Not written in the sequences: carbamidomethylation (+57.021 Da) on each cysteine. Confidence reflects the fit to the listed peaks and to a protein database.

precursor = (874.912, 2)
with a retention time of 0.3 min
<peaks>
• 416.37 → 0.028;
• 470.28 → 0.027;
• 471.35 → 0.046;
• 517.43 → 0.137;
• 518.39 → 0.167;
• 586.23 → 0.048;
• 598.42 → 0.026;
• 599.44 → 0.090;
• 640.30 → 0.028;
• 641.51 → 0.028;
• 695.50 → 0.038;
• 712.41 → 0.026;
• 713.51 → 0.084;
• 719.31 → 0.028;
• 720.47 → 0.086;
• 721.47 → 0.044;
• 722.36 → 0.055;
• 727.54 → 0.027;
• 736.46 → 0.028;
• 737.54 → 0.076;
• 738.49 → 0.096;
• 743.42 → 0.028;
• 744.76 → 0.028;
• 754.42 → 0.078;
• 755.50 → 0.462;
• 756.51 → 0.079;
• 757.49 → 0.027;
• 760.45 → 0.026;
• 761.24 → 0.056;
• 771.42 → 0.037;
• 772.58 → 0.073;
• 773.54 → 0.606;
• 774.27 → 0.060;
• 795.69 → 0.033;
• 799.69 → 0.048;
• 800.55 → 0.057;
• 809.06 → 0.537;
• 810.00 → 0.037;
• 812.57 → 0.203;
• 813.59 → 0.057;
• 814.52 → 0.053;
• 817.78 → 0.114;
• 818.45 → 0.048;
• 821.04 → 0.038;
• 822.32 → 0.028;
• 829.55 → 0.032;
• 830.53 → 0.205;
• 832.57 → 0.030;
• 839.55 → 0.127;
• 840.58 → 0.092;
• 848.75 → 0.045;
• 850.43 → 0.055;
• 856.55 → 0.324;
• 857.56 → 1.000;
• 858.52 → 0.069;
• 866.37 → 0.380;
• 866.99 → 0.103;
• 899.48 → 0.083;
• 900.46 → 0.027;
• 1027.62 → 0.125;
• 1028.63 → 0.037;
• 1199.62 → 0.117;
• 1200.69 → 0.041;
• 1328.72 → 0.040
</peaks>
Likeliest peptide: ASRNPNMKKGDECKN
Confidence in the match: 99%
Also possible: nothing close
Elemental formula: C68H117N25O25S2; Theoretical neutral mass: 1747.8094 Da; Intensity explained: 23%; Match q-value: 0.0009
Annotated peaks:
809.06 b14^2
830.53 y14-H2O^2
839.55 y14^2
1027.62 b9
1199.62 b11
899.48 b8
754.42 b7-NH3
722.36 y6
850.43 y7
1200.69 b11+i
1328.72 b12
771.42 b7
1028.63 b9+i
743.42 a7
640.30 b6
900.46 b8+i

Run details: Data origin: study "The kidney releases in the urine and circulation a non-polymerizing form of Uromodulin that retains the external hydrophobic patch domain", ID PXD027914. The specimen is from Homo sapiens. Sample conditions: method: Orbitrap Fusion Lumos, chymotrypsin digest, CID. The protease used was chymotrypsin. Fragmentation mode: CID. Low-resolution MS/MS; allow 0.5 m/z on fragment masses.